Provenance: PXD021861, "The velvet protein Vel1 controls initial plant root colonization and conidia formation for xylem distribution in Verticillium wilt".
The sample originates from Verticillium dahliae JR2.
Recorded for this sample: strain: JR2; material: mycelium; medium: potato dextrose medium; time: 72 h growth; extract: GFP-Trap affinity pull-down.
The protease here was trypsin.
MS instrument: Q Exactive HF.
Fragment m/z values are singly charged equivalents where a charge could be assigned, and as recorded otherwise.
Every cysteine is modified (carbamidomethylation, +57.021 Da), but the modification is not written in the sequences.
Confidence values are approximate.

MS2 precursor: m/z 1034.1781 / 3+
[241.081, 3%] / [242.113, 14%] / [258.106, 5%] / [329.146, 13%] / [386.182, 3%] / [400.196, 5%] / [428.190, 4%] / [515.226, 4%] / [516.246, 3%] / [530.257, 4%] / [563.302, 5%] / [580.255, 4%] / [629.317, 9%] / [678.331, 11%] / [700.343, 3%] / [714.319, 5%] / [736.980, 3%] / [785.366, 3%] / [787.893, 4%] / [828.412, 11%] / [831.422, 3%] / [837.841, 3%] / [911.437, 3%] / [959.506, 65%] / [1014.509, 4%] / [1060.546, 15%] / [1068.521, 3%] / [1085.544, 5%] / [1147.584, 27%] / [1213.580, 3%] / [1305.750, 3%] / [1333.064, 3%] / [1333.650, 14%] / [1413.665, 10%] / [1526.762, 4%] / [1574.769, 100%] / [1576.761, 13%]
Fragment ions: {"242.113": "internal PGS", "258.106": "internal QE", "329.146": "internal AQE", "386.182": "internal AQW", "428.190": "internal PGSW", "515.226": "internal WAQE", "530.257": "b5", "563.302": "y5", "629.317": "b6", "678.331": "y6", "787.893": "y15++", "828.412": "b8", "959.506": "y9", "1014.509": "b9", "1060.546": "y10", "1068.521": "b10-NH3", "1085.544": "b10", "1147.584": "y11", "1213.580": "b11", "1333.650": "y12", "1413.665": "b13", "1526.762": "b14", "1574.769": "y15"}
What it could be: {"LSNSQVAQWAQEAIPGSWSTPAIDSSELK": "confident, 99%"}
Modified residues: none
Calculated mass: 3099.5149 Da
Error: -0.8 ppm
Bond coverage: 14 of 28
Precursor neutral mass: 3099.512 Da